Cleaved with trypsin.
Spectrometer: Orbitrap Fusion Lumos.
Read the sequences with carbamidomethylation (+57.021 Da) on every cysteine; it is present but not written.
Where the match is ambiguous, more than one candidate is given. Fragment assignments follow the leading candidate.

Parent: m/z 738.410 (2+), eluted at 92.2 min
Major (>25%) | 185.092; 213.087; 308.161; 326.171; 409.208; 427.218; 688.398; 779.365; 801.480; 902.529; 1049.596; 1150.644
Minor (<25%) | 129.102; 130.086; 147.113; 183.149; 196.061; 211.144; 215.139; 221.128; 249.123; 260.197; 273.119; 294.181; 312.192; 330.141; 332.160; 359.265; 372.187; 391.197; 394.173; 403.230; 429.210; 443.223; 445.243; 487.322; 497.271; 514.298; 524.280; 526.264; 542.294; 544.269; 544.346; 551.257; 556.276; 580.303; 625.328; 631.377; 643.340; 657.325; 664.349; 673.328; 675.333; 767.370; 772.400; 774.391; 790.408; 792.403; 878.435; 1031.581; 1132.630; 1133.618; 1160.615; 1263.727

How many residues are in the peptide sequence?
Residue count: 14.

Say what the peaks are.
147.113: y1
260.197: y2
359.265: y3
487.322: y4
544.346: y5
631.377: y6
688.398: y7
801.480: y8
902.529: y9
1049.596: y10
1150.644: y11
1263.727: y12
213.087: b2
326.171: b3
427.218: b4
675.333: b6
129.102: y1-H2O
130.086: y1-NH3
1031.581: y10-H2O
1132.630: y11-H2O
1133.618: y11-NH3
308.161: b3-H2O
409.208: b4-H2O
556.276: b5-H2O
657.325: b6-H2O
185.092: a2
183.149: int(PL-CO)
211.144: int(PL)
215.139: int(LT)
221.128: int(TF-CO)
249.123: int(TF)
273.119: int(SGQ)
294.181: int(PLT-H2O)
312.192: int(PLT)
330.141: int(GSGQ)
372.187: int(SGQV)

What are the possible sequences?
DPLTFTLGSGQVIK
Match confidence: very high, 99%
Lower-ranked matches: none
Apparently also in the isolation window: LGEHNIDVLEGNEQFINAAK (3+), giving y4 403.230, b5 551.257, b7 779.365, b8 878.435